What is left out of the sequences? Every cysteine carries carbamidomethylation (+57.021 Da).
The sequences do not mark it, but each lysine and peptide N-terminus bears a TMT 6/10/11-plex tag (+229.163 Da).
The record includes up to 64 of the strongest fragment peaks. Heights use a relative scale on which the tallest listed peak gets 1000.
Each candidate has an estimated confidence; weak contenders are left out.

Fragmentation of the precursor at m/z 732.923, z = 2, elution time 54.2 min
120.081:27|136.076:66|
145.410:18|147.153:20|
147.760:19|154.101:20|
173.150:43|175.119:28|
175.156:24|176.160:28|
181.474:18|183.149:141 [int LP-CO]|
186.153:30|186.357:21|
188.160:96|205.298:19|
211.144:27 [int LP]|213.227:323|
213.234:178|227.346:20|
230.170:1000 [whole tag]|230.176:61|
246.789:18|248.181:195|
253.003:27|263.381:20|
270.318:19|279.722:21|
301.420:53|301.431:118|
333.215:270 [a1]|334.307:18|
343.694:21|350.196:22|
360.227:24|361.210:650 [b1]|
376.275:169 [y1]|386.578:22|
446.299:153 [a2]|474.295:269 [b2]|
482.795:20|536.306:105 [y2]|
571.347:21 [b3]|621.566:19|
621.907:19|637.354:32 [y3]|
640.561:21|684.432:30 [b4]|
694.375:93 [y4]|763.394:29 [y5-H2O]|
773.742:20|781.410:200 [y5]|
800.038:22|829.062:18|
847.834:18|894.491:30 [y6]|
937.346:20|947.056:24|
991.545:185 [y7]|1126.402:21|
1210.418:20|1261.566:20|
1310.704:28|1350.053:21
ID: MLPISGTCK, confident
Modified residues: only the fixed ones; Formula: C58[13C]8H115N13[15N]2O17S2; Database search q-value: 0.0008; From protein: THUMP domain-containing protein 1 (Thumpd1, Q99J36); Protein positions: 162-170; Protein's organism: Mus musculus; Observed mass: 1463.831 Da; Order not fixed by the main ion series: none

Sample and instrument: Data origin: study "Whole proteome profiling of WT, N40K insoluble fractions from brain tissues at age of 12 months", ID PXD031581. Sample from Mus musculus. Experimental condition: run type: fraction series; material: hippocampus; time: 12 months of age; extract: RIPA-insoluble fraction (8 M urea, 2% SDS); tmt mix: wild type and N40K transgenic; fraction: 32. Peptides were produced with trypsin as the protease. How were the spectra acquired? On Q Exactive HF, using HCD.